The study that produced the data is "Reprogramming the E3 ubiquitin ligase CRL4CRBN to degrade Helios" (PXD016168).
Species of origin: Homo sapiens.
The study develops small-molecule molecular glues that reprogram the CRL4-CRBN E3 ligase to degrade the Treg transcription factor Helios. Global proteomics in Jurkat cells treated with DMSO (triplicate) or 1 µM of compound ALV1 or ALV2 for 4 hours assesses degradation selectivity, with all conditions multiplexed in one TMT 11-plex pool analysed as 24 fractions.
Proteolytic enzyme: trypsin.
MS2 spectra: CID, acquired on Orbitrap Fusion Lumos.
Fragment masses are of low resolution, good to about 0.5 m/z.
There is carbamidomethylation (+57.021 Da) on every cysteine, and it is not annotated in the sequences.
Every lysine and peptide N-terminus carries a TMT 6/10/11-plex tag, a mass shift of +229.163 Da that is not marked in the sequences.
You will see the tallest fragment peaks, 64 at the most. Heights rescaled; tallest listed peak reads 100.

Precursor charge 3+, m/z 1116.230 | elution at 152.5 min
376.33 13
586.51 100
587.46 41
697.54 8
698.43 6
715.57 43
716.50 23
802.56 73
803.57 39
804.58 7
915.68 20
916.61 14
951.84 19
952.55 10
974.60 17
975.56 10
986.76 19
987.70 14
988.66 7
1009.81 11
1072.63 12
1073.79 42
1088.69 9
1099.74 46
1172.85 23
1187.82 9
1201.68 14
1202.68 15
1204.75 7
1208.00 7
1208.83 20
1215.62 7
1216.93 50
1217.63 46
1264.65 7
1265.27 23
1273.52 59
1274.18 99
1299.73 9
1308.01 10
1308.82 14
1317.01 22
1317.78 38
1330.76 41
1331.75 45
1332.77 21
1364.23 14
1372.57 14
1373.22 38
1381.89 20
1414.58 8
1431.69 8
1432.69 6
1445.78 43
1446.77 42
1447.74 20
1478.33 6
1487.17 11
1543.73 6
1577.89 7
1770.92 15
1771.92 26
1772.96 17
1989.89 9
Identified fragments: 376.33 = y1, 586.51 = y3, 715.57 = y4, 802.56 = y5, 915.68 = y6, 986.76 = y7, 1204.75 = y9, 951.84 = y16²⁺, 1073.79 = y18²⁺, 974.60 = b8, 1088.69 = b9, 1201.68 = b10, 1330.76 = b11, 1445.78 = b12, 1770.92 = b15, 1216.93 = b22²⁺, 1099.74 = y8-H2O, 697.54 = y4-H2O or b5-H2O, 1273.52 = y22²⁺ or b23²⁺, 1317.01 = y23²⁺ or b24²⁺, 587.46 = y3 13C, 716.50 = y4 13C, 803.57 = y5 13C, 916.61 = y6 13C, 975.56 = b8 13C, 987.70 = y7 13C, 1446.77 = b12 13C
Proposed peptides:
  GINSNSTANLEDPEVGDAESMAISEPIK: 99%
PTMs: only the fixed ones | Molecular formula: C135[13C]8H234N34[15N]2O53S | Calculated mass: 3345.6652 Da | Matched intensity: 56% | Bond coverage: 13 of 27 | From protein: Paraneoplastic antigen-like protein 8A (PNMA8A, Q86V59) | Organism: Homo sapiens | Measured neutral mass: 3345.668 Da